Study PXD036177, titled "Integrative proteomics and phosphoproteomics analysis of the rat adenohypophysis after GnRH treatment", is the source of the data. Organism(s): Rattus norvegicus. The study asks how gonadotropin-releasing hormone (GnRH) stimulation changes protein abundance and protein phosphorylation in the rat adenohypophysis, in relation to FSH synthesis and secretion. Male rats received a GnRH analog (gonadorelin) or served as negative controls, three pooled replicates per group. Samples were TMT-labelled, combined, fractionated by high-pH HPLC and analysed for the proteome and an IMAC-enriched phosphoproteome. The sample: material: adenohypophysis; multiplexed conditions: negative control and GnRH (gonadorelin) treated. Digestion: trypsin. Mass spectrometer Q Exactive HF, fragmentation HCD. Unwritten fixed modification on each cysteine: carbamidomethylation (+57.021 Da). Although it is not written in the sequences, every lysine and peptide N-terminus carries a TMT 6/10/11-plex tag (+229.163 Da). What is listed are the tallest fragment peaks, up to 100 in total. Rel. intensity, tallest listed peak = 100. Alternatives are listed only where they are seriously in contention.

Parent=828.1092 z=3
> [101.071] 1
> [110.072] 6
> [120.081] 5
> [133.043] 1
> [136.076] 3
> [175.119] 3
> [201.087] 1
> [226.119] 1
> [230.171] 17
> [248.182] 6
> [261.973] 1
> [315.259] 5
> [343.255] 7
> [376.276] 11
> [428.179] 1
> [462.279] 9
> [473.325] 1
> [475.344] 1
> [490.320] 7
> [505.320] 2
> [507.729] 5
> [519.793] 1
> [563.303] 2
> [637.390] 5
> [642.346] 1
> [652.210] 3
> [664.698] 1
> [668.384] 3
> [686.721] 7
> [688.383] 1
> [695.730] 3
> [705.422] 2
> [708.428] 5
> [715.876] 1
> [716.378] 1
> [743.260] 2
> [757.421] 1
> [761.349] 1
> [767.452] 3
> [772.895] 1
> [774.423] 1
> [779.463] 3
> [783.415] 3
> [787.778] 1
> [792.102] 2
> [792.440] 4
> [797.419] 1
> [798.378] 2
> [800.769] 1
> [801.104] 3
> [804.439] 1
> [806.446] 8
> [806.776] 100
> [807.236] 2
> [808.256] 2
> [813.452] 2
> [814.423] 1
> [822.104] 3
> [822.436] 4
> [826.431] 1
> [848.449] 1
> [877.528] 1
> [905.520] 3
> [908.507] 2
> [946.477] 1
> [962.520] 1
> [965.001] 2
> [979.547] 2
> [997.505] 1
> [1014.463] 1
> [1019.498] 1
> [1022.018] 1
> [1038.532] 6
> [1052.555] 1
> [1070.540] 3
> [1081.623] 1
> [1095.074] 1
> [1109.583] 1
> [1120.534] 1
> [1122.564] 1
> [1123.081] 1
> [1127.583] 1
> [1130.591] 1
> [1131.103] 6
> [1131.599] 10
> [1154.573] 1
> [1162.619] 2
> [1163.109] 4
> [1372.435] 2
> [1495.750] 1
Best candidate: IFTNSLM[Oxidation]FGTSDRVYEK
Conf.: confident
Modified residues: oxidation on M7; Elemental formula: C106[13C]8H178N24[15N]2O33S; Explained intensity: 60%; Bonds covered: 15 of 16; Protein's organism: Rattus norvegicus; Neutral mass: 2481.306 Da
Fragment assignments: 376.276: y1, 505.320: y2, 668.384: y3, 767.452: y4, 462.279: y5^2+, 519.793: y6^2+, 563.303: y7^2+, 642.346: y9^2+, 715.876: y10^2+, 946.477: y14^2+, 1070.540: y16^2+, 343.255: b1, 490.320: b2, 705.422: b4, 792.440: b5, 905.520: b6, 1052.555: b7, 1038.532: y16-CH4SO^2+, 688.383: b4-NH3, 774.423: b5-H2O, 315.259: a1, 806.776: precursor-CH4SO^3+, 822.104: precursor-H2O^3+, 822.436: precursor-NH3^3+, 120.081: imm F, 136.076: imm Y, 230.171: cleaved tag, 716.378: y10^2+ isotope